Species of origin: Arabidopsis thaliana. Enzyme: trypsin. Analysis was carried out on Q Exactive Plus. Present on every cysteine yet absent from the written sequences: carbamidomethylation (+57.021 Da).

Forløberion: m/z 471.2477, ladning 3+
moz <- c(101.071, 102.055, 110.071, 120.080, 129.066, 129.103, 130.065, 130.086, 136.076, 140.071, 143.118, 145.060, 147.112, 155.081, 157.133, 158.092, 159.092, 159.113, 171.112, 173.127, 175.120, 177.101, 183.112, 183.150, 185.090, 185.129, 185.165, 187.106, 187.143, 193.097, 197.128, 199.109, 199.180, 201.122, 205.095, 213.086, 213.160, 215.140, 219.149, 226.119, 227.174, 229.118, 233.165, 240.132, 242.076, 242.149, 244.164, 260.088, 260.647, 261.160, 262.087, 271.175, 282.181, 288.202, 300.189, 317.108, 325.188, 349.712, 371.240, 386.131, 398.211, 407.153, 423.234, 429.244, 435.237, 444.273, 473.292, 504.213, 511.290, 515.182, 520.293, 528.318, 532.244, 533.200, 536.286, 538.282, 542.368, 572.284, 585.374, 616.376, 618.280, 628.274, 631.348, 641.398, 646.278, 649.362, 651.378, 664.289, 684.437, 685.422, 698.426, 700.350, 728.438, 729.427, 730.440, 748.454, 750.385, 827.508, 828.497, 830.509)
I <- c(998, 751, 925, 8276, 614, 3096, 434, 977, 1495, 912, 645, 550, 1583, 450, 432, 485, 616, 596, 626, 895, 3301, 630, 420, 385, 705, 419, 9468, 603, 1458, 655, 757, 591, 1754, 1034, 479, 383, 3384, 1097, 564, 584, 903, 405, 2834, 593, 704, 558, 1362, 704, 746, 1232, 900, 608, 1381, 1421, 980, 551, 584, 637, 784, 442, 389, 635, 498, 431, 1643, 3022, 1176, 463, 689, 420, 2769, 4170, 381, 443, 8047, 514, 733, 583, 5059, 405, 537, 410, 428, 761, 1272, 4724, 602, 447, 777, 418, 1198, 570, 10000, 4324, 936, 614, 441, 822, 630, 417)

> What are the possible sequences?
IFGSDGSVITM[+15.9949]LR
Probability correct: 0.99
Other contenders: -

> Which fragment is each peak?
[(120.080, "immonium F"), (158.092, "y1-NH3+"), (175.120, "y1+"), (233.165, "a2+"), (242.076, "internal GSD-H2O"), (260.088, "internal GSD"), (261.160, "b2+"), (271.175, "y2-NH3+"), (282.181, "internal SVI-H2O"), (288.202, "y2+"), (300.189, "internal SVI"), (317.108, "internal GSDG"), (325.188, "y5++"), (371.240, "y3-CH4SO+"), (407.153, "internal FGSD"), (435.237, "y3+"), (536.286, "y4+"), (585.374, "y5-CH4SO+"), (631.348, "y5-H2O+"), (646.278, "b7-H2O+"), (649.362, "y5+"), (664.289, "b7+"), (684.437, "y6-CH4SO+"), (828.497, "y8-CH4SO+")]

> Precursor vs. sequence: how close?
theoretical_mz=471.2465; error=+2.5 ppm.

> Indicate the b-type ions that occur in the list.
b2 and b7.